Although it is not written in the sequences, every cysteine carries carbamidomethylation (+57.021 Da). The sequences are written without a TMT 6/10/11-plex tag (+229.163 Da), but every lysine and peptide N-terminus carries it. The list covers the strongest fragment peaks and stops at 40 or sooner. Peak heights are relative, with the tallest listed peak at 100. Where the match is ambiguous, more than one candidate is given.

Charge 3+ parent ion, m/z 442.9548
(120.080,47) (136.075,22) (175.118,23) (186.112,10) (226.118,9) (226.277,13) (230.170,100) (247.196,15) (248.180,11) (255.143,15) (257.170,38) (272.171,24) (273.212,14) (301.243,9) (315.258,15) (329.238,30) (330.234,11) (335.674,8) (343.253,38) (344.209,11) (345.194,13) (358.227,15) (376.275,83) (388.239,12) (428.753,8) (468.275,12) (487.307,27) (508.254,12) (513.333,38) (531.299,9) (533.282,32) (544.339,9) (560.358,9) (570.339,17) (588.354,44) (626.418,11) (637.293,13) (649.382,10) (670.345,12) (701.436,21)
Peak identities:
- whole tag, 230.170
- y2 2+, 257.170
- y1, 376.275
- b2, 388.239
- b3, 487.307
- y2, 513.333
- a4, 560.358
- b4-H2O, 570.339
- b4, 588.354
- y3, 626.418
- b5, 701.436
Peptide matches:
- GTVTLLHK (confident, 99%)
Modified residues: only the fixed ones | Formula: C55[13C]8H109N13[15N]2O15 | Precursor error: -0.8 ppm | Matched intensity: 46% | Stretches of unproven order: G1-T2

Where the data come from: Sample source (organism): Homo sapiens. Recorded for this sample: strain: SaOS-2; material: osteosarcoma cells; tmt mix: MST4 overexpression and empty vector control, three replicates each. Digestion: trypsin. MS/MS on Orbitrap Fusion, fragmentation by HCD.